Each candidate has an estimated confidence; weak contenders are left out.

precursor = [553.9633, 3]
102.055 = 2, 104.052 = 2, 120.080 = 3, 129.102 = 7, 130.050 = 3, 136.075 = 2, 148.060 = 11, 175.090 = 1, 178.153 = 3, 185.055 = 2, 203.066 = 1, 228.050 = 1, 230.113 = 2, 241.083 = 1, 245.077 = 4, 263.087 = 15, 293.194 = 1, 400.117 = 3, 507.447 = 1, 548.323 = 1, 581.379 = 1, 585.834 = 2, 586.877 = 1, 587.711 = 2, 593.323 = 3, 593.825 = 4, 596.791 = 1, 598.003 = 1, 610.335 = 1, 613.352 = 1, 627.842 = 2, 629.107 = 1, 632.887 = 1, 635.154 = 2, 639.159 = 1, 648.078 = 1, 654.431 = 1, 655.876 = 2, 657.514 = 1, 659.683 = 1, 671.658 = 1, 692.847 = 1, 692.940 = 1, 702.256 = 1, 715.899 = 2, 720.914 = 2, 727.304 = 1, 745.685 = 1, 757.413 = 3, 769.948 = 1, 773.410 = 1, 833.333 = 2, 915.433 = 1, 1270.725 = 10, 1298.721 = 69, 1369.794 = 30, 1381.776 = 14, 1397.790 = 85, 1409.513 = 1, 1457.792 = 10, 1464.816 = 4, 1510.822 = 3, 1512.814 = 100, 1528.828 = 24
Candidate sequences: {"MAEEIRRLSVLVDE": 0.90}
Mass error: +1.2 ppm
Share of listed intensity explained: 80%
Bond coverage: 6 of 13
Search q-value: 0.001
Annotation:
102.055 = 2 = immonium E, 104.052 = 2 = immonium M, 120.080 = 3 = none, 129.102 = 7 = none, 130.050 = 3 = y1-H2O, 136.075 = 2 = none, 148.060 = 11 = y1, 175.090 = 1 = a2, 178.153 = 3 = none, 185.055 = 2 = none, 203.066 = 1 = none, 228.050 = 1 = none, 230.113 = 2 = none, 241.083 = 1 = none, 245.077 = 4 = y2-H2O, 263.087 = 15 = y2, 293.194 = 1 = none, 400.117 = 3 = none, 507.447 = 1 = none, 548.323 = 1 = none, 581.379 = 1 = none, 585.834 = 2 = none, 586.877 = 1 = none, 587.711 = 2 = none, 593.323 = 3 = b10²⁺, 593.825 = 4 = none, 596.791 = 1 = none, 598.003 = 1 = none, 610.335 = 1 = none, 613.352 = 1 = none, 627.842 = 2 = none, 629.107 = 1 = none, 632.887 = 1 = none, 635.154 = 2 = none, 639.159 = 1 = none, 648.078 = 1 = none, 654.431 = 1 = none, 655.876 = 2 = y11-H2O²⁺, 657.514 = 1 = none, 659.683 = 1 = none, 671.658 = 1 = none, 692.847 = 1 = none, 692.940 = 1 = none, 702.256 = 1 = none, 715.899 = 2 = none, 720.914 = 2 = none, 727.304 = 1 = none, 745.685 = 1 = none, 757.413 = 3 = none, 769.948 = 1 = none, 773.410 = 1 = none, 833.333 = 2 = none, 915.433 = 1 = none, 1270.725 = 10 = a11, 1298.721 = 69 = b11, 1369.794 = 30 = a12, 1381.776 = 14 = none, 1397.790 = 85 = b12, 1409.513 = 1 = none, 1457.792 = 10 = y12, 1464.816 = 4 = none, 1510.822 = 3 = y13-H2O, 1512.814 = 100 = b13, 1528.828 = 24 = y13

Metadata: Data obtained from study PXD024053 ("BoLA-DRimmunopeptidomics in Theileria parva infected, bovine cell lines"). Sample organism: Bos taurus. The peptides under study were measured in the absence of a protease digestion step.